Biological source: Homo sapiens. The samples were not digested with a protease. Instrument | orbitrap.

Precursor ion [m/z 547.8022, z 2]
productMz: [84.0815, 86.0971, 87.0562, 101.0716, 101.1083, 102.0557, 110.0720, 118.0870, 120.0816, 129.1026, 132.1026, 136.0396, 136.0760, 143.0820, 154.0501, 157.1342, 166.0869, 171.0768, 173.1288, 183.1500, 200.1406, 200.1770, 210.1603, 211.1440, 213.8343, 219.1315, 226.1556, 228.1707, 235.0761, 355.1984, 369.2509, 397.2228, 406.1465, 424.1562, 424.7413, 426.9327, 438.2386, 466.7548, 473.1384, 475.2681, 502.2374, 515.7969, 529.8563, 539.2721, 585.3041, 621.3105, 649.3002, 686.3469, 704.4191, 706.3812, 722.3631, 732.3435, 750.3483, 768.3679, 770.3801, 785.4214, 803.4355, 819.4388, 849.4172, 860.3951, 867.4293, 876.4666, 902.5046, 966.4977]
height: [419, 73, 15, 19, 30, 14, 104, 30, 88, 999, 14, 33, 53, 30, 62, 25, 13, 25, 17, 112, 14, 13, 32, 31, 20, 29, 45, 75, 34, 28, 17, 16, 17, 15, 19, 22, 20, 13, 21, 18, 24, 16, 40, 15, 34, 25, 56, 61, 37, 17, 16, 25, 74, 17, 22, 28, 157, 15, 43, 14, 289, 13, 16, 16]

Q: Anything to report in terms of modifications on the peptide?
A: Yes, modified as follows: oxidation on M6.

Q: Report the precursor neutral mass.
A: 1093.590 Da, calculated as (m/z − 1.00728) × 2.

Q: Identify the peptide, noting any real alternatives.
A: KVPKEM(+15.99)FTV (0.99)

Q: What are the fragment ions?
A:
y1	118.0870
y2	219.1315
y6	770.3801
y7	867.4293
y8	966.4977
b2	228.1707
b7	876.4666
y6-CH4SO	706.3812
y7-CH4SO	803.4355
y7-H2O	849.4172
y8-CH4SO	902.5046
b2-H2O	210.1603
b2-NH3	211.1440
a1	101.1083
a2	200.1770
precursor-CH4SO^2	515.7969
immonium K-NH3	84.0815
immonium E	102.0557
immonium F	120.0816

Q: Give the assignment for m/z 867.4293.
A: The signal at m/z 867.4293 corresponds to y7, namely the last 7 residues (PKEMFTV), charge 1+.

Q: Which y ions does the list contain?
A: y1, y2, y6, y7 and y8.